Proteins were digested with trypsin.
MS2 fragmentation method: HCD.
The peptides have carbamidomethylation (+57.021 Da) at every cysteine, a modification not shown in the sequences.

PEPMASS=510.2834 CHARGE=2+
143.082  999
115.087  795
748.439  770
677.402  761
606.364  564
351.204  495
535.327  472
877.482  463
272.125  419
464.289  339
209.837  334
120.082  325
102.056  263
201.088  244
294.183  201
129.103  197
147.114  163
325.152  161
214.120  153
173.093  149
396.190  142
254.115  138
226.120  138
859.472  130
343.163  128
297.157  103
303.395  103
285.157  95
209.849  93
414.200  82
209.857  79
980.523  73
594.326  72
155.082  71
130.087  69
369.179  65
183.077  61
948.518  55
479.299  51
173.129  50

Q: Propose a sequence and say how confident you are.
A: AAEAAAALGFK
Chance of being right: 99%
Next best: none

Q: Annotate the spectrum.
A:
147.114	y1
294.183	y2
351.204	y3
464.289	y4
535.327	y5
606.364	y6
677.402	y7
748.439	y8
877.482	y9
948.518	y10
143.082	b2
272.125	b3
343.163	b4
414.200	b5
129.103	y1-18
130.087	y1-17
859.472	y9-18
254.115	b3-18
325.152	b4-18
396.190	b5-18
115.087	a2
173.093	AE-28 internal
183.077	AE-18 internal
201.088	AE internal
214.120	AAA internal
285.157	AAAA internal
102.056	E immonium
120.082	F immonium

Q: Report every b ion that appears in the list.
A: b2, b3, b4 and b5.

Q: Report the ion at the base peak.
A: The ion b2 accounts for m/z 143.082: the first 2 residues (AA), charge 1+.